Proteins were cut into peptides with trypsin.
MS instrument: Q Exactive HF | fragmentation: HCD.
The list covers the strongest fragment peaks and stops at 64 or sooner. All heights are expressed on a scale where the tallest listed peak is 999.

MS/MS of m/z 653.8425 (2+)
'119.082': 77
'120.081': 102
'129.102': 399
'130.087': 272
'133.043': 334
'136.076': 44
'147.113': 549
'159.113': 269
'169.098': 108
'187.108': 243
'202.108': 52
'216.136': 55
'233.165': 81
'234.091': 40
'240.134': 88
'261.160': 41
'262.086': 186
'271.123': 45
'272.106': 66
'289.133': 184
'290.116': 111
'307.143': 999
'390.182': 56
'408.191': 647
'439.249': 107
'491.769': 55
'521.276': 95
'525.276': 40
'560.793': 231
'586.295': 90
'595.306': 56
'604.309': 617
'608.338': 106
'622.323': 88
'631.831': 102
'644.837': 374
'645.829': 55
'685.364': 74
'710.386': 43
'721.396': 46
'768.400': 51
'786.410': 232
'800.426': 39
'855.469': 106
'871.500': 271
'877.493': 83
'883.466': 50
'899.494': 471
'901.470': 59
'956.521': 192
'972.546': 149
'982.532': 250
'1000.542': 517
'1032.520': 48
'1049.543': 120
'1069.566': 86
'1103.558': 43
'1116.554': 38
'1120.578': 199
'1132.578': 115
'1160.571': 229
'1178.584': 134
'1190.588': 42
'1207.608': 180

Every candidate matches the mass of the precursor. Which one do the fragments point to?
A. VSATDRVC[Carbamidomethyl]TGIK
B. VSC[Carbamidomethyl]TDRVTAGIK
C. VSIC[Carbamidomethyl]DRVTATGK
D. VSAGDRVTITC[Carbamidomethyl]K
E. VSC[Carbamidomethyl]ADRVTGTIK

D. Matched b and y fragment ions: 9 for A, 7 for B, 8 for C, 21 for D and 7 for E.

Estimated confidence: firm, 99%
Annotation: 129.102 -> y1-18, 130.087 -> y1-17, 133.043 -> imm C(cam), 147.113 -> y1, 159.113 -> a2, 169.098 -> b2-18, 187.108 -> b2, 234.091 -> int. TC[Carbamidomethyl]-28, 240.134 -> b3-18, 262.086 -> int. TC[Carbamidomethyl], 289.133 -> y2-18, 290.116 -> y2-17, 307.143 -> y2, 390.182 -> y3-18, 408.191 -> y3, 439.249 -> y7^2+, 491.769 -> b10-18^2+, 521.276 -> y4, 525.276 -> y9^2+, 560.793 -> y10^2+, 586.295 -> b6, 595.306 -> y11-18^2+, 604.309 -> y11^2+, 622.323 -> y5, 644.837 -> p-18^2+, 685.364 -> b7, 721.396 -> y6, 768.400 -> b8-18, 786.410 -> b8, 871.500 -> a9, 877.493 -> y7, 899.494 -> b9, 972.546 -> a10, 982.532 -> b10-18, 1000.542 -> b10, 1032.520 -> y9-17, 1049.543 -> y9, 1103.558 -> y10-17, 1120.578 -> y10, 1132.578 -> a11, 1160.571 -> b11, 1190.588 -> y11-17, 1207.608 -> y11